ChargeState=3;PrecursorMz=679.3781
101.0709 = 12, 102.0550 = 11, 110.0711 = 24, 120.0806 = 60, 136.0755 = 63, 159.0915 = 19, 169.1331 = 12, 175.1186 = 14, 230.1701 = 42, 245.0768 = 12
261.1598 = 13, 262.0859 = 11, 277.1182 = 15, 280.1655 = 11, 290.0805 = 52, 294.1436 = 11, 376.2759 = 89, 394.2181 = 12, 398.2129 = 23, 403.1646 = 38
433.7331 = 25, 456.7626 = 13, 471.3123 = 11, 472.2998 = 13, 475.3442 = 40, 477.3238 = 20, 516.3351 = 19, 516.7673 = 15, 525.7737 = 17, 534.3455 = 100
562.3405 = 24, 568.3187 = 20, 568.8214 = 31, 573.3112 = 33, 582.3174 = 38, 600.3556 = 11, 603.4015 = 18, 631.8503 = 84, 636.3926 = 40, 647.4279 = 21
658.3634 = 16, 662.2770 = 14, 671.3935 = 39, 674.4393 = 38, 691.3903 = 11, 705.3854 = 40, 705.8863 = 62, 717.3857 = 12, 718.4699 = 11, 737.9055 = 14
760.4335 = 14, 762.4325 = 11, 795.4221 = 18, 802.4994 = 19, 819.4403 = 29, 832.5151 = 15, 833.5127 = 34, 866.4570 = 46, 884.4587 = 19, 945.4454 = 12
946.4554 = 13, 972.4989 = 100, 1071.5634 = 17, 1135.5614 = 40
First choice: (tmt)-LQEAWDYVQAQVK(tmt)
Confidence in the match: 0.99
Chemical formula: C88[13C]8H148N20[15N]2O26
Monoisotopic mass: 2035.1144 Da
Error: -1.0 ppm
Share of listed intensity explained: 31%
Bond coverage: 10 of 12
From protein: Tetraspanin (CD82, A0ABI7XLZ7)
Protein positions: 170-182
Stretches of unproven order: L1-Q2, W5-D6
Ion assignments: 972.50 is b6 | 376.28 is y1 | 136.08 is imm(Y) | 230.17 is whole tag | 475.34 is y2 | 1135.56 is b7 | 671.39 is b4 | 674.44 is y4 | 159.09 is imm(W) | 802.50 is y5 | 603.40 is y3 | 101.07 is imm(Q) | 102.06 is imm(E) | 471.31 is b2 | 600.36 is b3

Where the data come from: Sample organism: Felis catus. Conditions of this sample: material: kidney medulla. Protein digestion was performed with trypsin. Source instrument: Orbitrap Fusion Lumos.